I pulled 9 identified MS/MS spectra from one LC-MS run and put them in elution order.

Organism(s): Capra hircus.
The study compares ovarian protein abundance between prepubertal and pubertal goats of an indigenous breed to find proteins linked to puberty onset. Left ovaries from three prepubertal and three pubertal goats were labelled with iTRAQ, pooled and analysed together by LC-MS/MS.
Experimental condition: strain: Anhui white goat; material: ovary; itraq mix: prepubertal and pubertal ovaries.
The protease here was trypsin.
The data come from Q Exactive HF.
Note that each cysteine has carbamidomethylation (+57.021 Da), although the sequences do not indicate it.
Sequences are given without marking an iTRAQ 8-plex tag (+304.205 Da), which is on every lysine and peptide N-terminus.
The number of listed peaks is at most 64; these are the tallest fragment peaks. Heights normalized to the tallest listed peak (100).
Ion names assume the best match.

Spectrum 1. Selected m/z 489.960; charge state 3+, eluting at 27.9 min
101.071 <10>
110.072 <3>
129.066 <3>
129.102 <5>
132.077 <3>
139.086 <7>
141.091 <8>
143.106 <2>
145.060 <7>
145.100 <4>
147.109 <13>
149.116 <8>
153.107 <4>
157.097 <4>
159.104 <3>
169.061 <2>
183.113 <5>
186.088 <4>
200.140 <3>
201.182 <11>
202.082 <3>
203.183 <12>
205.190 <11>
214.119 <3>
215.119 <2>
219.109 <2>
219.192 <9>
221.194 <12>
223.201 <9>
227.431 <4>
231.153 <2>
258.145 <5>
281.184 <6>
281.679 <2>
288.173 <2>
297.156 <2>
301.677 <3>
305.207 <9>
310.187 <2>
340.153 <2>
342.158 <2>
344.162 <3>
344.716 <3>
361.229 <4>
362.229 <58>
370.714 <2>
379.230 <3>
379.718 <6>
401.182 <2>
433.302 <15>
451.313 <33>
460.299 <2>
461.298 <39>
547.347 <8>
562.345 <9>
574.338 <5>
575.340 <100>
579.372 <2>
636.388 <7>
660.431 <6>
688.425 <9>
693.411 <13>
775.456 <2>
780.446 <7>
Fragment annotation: 101.07 (Q immonium), 145.06 (int(SG)), 186.09 (int(GQ)), 202.08 (int(SGG)), 281.68 (y2-NH3++), 305.21 (intact tag), 310.19 (y3-NH3++), 362.23 (b1), 433.30 (a2), 451.31 (y1), 461.30 (b2), 547.35 (a3), 562.35 (y2-NH3), 575.34 (b3), 579.37 (y2), 636.39 (y3), 660.43 (a4), 688.43 (b4), 693.41 (y4), 775.46 (b5), 780.45 (y5)
Candidates:
#1 GVNLSGGQK (0.90)
#2 GVNISGGQK (0.10)
Calculated monoisotopic mass: 1466.8667 Da; Share of listed intensity explained: 62%; Order not fixed by the main ion series: none

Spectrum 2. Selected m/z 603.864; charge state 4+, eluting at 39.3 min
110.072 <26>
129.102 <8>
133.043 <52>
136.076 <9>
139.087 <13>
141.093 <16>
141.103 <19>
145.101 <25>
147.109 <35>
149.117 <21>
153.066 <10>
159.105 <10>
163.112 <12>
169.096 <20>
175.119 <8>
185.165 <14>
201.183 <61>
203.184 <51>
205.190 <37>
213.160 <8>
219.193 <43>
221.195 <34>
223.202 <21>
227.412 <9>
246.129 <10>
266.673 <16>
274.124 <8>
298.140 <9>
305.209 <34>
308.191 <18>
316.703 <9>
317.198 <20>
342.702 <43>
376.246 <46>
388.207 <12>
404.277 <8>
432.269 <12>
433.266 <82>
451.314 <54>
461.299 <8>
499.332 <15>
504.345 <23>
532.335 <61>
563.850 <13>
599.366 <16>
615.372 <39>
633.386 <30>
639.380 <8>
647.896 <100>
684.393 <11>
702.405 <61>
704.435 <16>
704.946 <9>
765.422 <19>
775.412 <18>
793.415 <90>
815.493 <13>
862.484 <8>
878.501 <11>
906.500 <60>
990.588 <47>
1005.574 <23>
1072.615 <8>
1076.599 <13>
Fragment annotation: 133.04 (C(cam) immonium), 141.10 (int(PA-CO)), 169.10 (int(PA)), 185.17 (int(IV-CO)), 213.16 (int(IV)), 298.14 (int(PAE)), 305.21 (intact tag), 376.25 (b1), 432.27 (y6+++), 433.27 (b2), 451.31 (y1), 499.33 (y3++), 504.35 (a3), 532.34 (b3), 563.85 (y4++), 599.37 (y5++), 615.37 (b4-H2O), 633.39 (b4), 639.38 (y6-NH3++), 647.90 (y6++), 704.44 (y7++), 765.42 (a5), 775.41 (b5-H2O), 793.42 (b5), 878.50 (a6), 906.50 (b6), 990.59 (y12++), 1005.57 (b7)
Candidates:
#1 AGVTCIVLPAENKK (0.99)
Calculated monoisotopic mass: 2411.4338 Da; Share of listed intensity explained: 56%; Order not fixed by the main ion series: N12-K13

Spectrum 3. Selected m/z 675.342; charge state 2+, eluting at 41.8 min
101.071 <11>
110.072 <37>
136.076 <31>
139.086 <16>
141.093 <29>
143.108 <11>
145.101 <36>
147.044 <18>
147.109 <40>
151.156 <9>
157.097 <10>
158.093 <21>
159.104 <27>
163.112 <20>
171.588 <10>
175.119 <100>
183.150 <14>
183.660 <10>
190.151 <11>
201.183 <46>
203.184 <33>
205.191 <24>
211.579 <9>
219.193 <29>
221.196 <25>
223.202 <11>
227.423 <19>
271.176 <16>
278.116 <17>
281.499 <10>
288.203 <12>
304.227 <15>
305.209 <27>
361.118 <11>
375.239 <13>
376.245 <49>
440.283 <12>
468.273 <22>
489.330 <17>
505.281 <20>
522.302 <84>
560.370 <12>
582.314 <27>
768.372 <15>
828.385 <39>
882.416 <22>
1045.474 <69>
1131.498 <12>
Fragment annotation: 136.08 (Y immonium), 158.09 (y1-NH3), 175.12 (y1), 271.18 (y2-NH3), 288.20 (y2), 361.12 (int(NMD)), 375.24 (y3), 440.28 (a1), 468.27 (b1), 505.28 (y4-NH3), 522.30 (y4), 582.31 (b2), 768.37 (y6), 828.39 (b4), 882.42 (y7), 1045.47 (b6-NH3)
Candidates:
#1 YNMDFSIR (0.99)
Calculated monoisotopic mass: 1348.6752 Da; Share of listed intensity explained: 44%; Order not fixed by the main ion series: M3-D4

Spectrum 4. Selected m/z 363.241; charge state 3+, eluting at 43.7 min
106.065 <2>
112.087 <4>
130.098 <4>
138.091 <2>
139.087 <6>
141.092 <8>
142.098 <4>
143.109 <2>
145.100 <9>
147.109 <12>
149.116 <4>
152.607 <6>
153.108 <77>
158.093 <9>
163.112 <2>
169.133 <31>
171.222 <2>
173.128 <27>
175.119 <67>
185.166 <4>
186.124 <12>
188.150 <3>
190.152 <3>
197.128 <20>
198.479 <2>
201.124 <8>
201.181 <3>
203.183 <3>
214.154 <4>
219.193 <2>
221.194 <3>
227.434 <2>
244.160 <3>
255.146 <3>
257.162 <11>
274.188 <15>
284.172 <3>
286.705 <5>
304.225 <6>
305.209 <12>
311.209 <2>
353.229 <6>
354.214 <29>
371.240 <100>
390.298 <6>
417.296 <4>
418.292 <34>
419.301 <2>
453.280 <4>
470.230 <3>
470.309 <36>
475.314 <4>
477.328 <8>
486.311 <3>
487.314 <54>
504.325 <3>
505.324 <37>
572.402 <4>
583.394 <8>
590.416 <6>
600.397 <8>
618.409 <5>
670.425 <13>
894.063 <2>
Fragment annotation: 112.09 (R-NH3 immonium), 158.09 (y1-NH3), 169.13 (int(VP-CO)), 173.13 (int(SI-CO)), 175.12 (y1), 186.12 (y3++), 197.13 (int(VP)), 201.12 (int(SI)), 257.16 (y2-NH3), 274.19 (y2), 353.23 (y3-H2O), 354.21 (y3-NH3), 371.24 (y3), 390.30 (a1), 453.28 (y4-NH3), 470.31 (y4), 487.31 (b2-H2O), 505.32 (b2), 583.39 (y5), 590.42 (a3), 600.40 (b3-H2O), 618.41 (b3), 670.43 (y6)
Candidates:
#1 LSIVPVR (0.99)
Calculated monoisotopic mass: 1086.7068 Da; Share of listed intensity explained: 66%; Order not fixed by the main ion series: none

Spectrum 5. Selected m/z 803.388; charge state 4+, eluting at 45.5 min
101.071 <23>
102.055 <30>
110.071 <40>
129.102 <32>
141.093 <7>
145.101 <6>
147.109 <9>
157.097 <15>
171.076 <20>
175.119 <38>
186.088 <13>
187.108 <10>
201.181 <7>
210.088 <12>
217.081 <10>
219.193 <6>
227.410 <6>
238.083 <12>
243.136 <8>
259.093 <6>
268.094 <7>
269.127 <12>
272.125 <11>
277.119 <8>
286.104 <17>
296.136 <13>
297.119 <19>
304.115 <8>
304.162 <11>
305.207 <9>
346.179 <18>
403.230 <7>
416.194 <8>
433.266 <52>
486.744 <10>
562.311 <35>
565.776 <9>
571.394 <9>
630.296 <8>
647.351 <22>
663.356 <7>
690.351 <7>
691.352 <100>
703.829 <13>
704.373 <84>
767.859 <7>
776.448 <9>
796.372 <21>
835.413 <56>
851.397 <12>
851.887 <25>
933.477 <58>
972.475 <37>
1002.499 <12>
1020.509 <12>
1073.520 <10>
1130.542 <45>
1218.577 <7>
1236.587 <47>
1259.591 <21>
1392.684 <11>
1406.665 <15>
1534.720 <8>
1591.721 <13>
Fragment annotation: 101.07 (Q immonium), 102.06 (E immonium), 110.07 (H immonium), 129.10 (int(VG-CO)), 157.10 (int(VG)), 175.12 (y1), 186.09 (int(QG)), 217.08 (int(ES)), 243.14 (int(EL)), 259.09 (int(EE)), 272.13 (int(DVG)), 277.12 (int(FE)), 286.10 (int(STD-H2O)), 296.14 (int(GTH)), 304.12 (int(STD)), 304.16 (y2), 403.23 (y3), 433.27 (b1), 486.74 (y8++), 562.31 (b2), 565.78 (y10++), 630.30 (y11++), 647.35 (y5), 663.36 (a3), 691.35 (b3), 703.83 (y12++), 704.37 (y6), 767.86 (y14++), 796.37 (y15++), 835.41 (y7), 851.40 (y16-H2O++), 851.89 (y16-NH3++), 933.48 (b5), 972.48 (y8), 1002.50 (b6-H2O), 1020.51 (b6), 1073.52 (y9), 1130.54 (y10), 1218.58 (b8-H2O), 1236.59 (b8), 1259.59 (y11), 1392.68 (b10), 1406.67 (y12), 1534.72 (y14), 1591.72 (y15)
Candidates:
#1 QEELESTDVGVQGGAFEGTHMGPFVER (0.99)
Calculated monoisotopic mass: 3209.5242 Da; Share of listed intensity explained: 84%; Order not fixed by the main ion series: L4-E5, T7-D8, V9-G10, V11-Q12, G14-A15, P23-F24

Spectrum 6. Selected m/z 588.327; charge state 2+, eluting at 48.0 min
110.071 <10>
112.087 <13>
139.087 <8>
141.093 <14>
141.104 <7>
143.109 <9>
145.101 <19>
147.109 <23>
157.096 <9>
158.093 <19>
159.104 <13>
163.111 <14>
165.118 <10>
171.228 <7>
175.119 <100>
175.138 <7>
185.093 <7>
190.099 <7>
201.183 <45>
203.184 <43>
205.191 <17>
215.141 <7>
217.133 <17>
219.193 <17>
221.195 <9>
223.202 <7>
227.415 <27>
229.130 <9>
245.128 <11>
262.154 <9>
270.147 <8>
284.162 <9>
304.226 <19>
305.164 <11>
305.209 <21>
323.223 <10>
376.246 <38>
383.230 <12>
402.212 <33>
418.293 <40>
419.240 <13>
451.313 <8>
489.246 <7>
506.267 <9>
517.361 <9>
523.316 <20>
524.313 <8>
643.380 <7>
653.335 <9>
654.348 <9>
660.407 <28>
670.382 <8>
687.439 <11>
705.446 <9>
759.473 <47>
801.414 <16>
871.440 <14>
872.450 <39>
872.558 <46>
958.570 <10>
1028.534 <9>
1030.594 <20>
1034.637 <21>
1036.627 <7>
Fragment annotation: 112.09 (R-NH3 immonium), 158.09 (y1-NH3), 175.12 (y1), 245.13 (y4-NH3++), 305.16 (y2-NH3), 305.21 (intact tag), 376.25 (b1), 402.21 (y3-NH3), 419.24 (y3), 489.25 (y4-NH3), 506.27 (y4), 523.32 (b2), 653.34 (y5), 670.38 (b3)
Candidates:
#1 AFFSPFR (0.95)
Calculated monoisotopic mass: 1174.6442 Da; Share of listed intensity explained: 28%; Order not fixed by the main ion series: P5-F6

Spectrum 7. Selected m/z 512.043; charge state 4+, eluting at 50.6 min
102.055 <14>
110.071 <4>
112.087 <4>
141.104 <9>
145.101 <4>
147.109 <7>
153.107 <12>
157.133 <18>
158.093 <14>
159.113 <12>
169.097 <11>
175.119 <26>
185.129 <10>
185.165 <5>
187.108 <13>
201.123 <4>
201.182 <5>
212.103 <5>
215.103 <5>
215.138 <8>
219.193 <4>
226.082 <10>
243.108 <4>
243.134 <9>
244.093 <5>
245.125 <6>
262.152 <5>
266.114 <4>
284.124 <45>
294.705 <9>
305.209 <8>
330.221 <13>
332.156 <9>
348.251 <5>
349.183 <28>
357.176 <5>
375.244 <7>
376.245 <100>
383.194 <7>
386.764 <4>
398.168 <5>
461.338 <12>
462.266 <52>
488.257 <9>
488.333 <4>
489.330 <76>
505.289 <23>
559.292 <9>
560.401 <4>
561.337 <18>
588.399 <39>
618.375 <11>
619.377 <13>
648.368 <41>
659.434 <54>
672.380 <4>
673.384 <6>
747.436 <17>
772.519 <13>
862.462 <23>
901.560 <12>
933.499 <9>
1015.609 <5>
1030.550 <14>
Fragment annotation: 102.06 (E immonium), 112.09 (R-NH3 immonium), 141.10 (int(PA-CO)), 157.13 (int(AI-CO)), 158.09 (y1-NH3), 159.11 (int(VS-CO)), 169.10 (int(PA)), 175.12 (y1), 185.13 (int(AI)), 187.11 (int(VS)), 201.12 (int(IS)), 212.10 (int(NP)), 215.10 (int(DV)), 215.14 (int(IE-CO)), 226.08 (int(EN-H2O)), 243.13 (int(IE)), 244.09 (int(EN)), 245.13 (y2-NH3), 262.15 (y2), 284.12 (int(PAD)), 332.16 (y3-NH3), 348.25 (a1), 349.18 (y3), 357.18 (int(IEN)), 376.25 (b1), 383.19 (int(PADV)), 398.17 (int(NPAD)), 461.34 (a2), 462.27 (y4), 489.33 (b2), 560.40 (a3), 561.34 (y5), 588.40 (b3), 648.37 (y6), 659.43 (b4), 747.44 (y7), 772.52 (b5), 862.46 (y8), 901.56 (b6), 933.50 (y9), 1015.61 (b7), 1030.55 (y10)
Candidates:
#1 AIVAIENPADVSVISSR (0.99)
Calculated monoisotopic mass: 2044.1471 Da; Share of listed intensity explained: 82%; Order not fixed by the main ion series: none

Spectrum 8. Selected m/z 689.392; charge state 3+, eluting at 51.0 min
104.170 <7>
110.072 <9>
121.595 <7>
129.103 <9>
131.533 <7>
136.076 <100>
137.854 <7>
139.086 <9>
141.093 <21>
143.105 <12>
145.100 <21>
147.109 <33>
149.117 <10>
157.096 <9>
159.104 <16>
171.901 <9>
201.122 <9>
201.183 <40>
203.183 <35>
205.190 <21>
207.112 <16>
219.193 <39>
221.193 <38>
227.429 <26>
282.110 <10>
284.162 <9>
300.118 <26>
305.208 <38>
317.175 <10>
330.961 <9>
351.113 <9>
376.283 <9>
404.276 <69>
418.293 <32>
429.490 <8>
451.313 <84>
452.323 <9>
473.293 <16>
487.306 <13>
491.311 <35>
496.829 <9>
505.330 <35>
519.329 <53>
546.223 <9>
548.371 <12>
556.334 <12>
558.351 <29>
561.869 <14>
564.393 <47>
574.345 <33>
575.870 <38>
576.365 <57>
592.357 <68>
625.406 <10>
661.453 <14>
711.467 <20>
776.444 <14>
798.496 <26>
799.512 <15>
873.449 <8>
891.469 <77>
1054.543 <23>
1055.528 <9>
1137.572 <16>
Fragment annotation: 136.08 (Y immonium), 201.12 (int(LS)), 300.12 (int(PSD)), 376.28 (a1), 404.28 (b1), 451.31 (y1), 473.29 (b2-H2O), 491.31 (b2), 564.39 (y2), 574.35 (b3-H2O), 592.36 (b3), 711.47 (y3), 776.44 (b5), 798.50 (y4), 873.45 (b6-H2O), 891.47 (b6), 1054.54 (b7), 1137.57 (b8-H2O)
Candidates:
#1 VSTPSDYTLSFLK (0.99)
Calculated monoisotopic mass: 2065.1557 Da; Share of listed intensity explained: 44%; Order not fixed by the main ion series: P4-S5, T8-L9

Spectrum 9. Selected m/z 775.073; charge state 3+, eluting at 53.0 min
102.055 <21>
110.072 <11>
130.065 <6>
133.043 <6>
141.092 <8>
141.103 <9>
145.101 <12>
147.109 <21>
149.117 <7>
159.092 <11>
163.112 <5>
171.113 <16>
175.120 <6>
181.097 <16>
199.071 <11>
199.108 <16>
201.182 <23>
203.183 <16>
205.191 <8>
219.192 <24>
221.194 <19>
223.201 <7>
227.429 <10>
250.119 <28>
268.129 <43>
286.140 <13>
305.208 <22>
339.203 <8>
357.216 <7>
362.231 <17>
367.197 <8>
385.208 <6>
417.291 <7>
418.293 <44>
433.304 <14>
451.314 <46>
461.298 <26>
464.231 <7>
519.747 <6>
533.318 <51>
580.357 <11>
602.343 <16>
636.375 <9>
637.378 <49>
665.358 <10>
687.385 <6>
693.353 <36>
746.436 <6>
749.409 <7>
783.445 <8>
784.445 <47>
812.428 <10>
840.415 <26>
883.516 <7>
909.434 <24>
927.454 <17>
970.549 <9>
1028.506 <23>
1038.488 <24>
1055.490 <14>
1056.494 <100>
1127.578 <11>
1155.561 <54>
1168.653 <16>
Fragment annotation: 102.06 (E immonium), 133.04 (C(cam) immonium), 171.11 (int(PT-CO)), 181.10 (int(PT-H2O)), 199.11 (int(PT)), 268.13 (int(PTS-H2O)), 286.14 (int(PTS)), 305.21 (intact tag), 385.21 (int(VPTS)), 418.29 (b1), 433.30 (y1-H2O), 451.31 (y1), 533.32 (b2), 580.36 (y2), 637.38 (y3), 665.36 (a3), 693.35 (b3), 784.45 (y4), 812.43 (a4), 840.42 (b4), 883.52 (y5), 909.43 (b5-H2O), 927.45 (b5), 970.55 (y6), 1038.49 (b6-H2O), 1056.49 (b6), 1155.56 (b7), 1168.65 (y8)
Candidates:
#1 IDCFSEVPTSVFGEK (0.99)
Calculated monoisotopic mass: 2322.2027 Da; Share of listed intensity explained: 64%; Order not fixed by the main ion series: P8-T9